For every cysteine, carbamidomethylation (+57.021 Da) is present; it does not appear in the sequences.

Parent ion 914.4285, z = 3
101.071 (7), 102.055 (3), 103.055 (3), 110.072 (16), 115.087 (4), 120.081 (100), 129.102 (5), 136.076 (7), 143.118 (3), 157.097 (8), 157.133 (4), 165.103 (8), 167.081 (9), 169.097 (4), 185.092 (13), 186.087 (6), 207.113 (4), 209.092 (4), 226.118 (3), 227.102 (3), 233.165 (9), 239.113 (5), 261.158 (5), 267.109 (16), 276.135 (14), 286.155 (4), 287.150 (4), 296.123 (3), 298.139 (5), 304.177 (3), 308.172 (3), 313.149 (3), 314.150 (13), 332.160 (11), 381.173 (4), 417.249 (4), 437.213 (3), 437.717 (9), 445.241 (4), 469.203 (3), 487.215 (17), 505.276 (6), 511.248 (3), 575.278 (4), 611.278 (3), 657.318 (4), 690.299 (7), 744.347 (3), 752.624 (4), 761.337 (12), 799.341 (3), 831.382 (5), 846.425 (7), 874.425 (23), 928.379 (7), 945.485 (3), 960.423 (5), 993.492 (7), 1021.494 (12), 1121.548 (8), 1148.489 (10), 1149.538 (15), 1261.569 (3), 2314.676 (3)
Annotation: 487.215 [y4], 657.318 [y6], 744.347 [y7], 831.382 [y8], 960.423 [y9], 1148.489 [y11], 1261.569 [y12], 304.177 [b2], 690.299 [b5], 761.337 [b6], 381.173 [b6^2], 874.425 [b7], 437.717 [b7^2], 1021.494 [b8], 511.248 [b8^2], 1149.538 [b9], 575.278 [b9^2], 102.055 [y1-H2O], 469.203 [y4-H2O], 287.150 [b2-NH3], 846.425 [a7], 993.492 [a8], 1121.548 [a9], 157.097 [int PS-CO], 167.081 [int PS-H2O], 185.092 [int PS], 209.092 [int PE-H2O], 226.118 [int QP], 227.102 [int PE], 233.165 [int LF-CO], 239.113 [int HE-CO], 261.158 [int LF], 267.109 [int HE], 276.135 [int FQ], 298.139 [int PEA], 308.172 [int GIH], 313.149 [int QPS], 314.150 [int PSF-H2O], 332.160 [int PSF], 437.213 [int GIHE], 445.241 [int PSFL], 101.071 [Imm-Q], 110.072 [Imm-H], 120.081 [Imm-F]
Sequences that fit:
1) FRCPEALFQPSFLGMESSGIHETT: 99%
PTMs: only the fixed ones | Precursor error: +0.4 ppm | Explained intensity: 82% | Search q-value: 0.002 | Measured neutral mass: 2740.264 Da | Order not shown by the fragments: F1-R2, C3-E5, P10-F12, G14-M15, G19-I20, H21-T24

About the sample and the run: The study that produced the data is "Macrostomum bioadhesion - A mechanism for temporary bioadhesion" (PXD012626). Sample source (organism): Macrostomum lignano. The study identifies the proteins behind temporary adhesion in the flatworm Macrostomum lignano. Adhesive footprints from intact and tail-amputated worms, deglycosylated tail tissue, and lectin PNA pull-downs with blocked-lectin controls were analysed by LC-MS/MS after digestion with different proteases. Sample details: strain: DV1. The digest was prepared with trypsin. Which instrument and fragmentation? Q Exactive and HCD.